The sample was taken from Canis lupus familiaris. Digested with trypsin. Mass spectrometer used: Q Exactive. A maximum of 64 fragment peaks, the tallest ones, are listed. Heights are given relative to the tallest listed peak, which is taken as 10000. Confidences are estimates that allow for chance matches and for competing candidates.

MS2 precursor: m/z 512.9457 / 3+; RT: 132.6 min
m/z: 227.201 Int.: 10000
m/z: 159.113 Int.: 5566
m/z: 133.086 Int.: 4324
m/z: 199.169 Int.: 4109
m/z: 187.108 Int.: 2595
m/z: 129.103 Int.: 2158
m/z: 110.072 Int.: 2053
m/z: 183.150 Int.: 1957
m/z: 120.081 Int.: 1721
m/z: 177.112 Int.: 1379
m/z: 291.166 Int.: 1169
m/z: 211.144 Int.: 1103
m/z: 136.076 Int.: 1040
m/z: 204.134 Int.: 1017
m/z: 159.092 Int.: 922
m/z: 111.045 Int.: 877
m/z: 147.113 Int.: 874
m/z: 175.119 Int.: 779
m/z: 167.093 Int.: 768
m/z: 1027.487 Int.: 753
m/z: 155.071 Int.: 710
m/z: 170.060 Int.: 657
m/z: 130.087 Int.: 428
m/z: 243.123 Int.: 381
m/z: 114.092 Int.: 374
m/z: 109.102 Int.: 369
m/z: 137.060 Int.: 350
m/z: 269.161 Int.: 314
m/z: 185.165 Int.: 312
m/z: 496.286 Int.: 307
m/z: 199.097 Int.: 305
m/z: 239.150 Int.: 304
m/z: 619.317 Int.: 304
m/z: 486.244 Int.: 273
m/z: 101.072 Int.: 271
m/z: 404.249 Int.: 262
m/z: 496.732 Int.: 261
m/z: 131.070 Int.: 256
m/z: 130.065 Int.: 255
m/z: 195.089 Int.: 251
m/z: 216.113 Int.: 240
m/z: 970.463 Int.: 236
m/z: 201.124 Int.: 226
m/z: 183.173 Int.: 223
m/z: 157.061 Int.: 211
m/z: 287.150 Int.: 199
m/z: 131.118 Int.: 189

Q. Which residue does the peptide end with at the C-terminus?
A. Lysine (K)

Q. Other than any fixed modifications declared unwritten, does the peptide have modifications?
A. No.

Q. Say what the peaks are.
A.
y1 +K: 147.113
y2 +G: 204.134
y3 +S: 291.166
y4 +L: 404.249
y8: 970.463
y9 +G: 1027.487
y11++ +PI: 619.317
b2 +SV: 187.108
y1-H2O: 129.103
y1-NH3: 130.087
y5-NH3++: 287.150
a2: 159.113
immonium Q: 101.072
immonium H: 110.072
immonium W: 159.092

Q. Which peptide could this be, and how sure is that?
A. SVLPIGHQDWLSGK, firm

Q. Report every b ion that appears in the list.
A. b2.

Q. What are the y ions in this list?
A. y1, y2, y3, y4, y8, y9 and y11.

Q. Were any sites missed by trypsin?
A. The peptide contains none.